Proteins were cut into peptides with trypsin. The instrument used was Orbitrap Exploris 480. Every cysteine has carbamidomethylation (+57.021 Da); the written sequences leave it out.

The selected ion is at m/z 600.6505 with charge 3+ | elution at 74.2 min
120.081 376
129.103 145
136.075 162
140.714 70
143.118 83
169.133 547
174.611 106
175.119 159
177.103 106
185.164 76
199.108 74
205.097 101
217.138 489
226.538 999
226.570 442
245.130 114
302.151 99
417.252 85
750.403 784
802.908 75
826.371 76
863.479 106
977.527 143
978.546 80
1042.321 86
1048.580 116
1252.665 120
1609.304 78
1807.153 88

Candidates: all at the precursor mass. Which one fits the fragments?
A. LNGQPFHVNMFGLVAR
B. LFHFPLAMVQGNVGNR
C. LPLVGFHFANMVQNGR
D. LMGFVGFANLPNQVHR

Answer: D
Matching the b and y ions to the spectrum gives 1 for A, 1 for B, 1 for C and 8 for D.

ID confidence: 99%
Interpreted peaks:
120.081: immonium F
175.119: y1
177.103: internal-GF-CO
205.097: internal-GF
217.138: a2
245.130: b2
302.151: b3
750.403: y6
863.479: y7
977.527: y8
1048.580: y9
1252.665: y11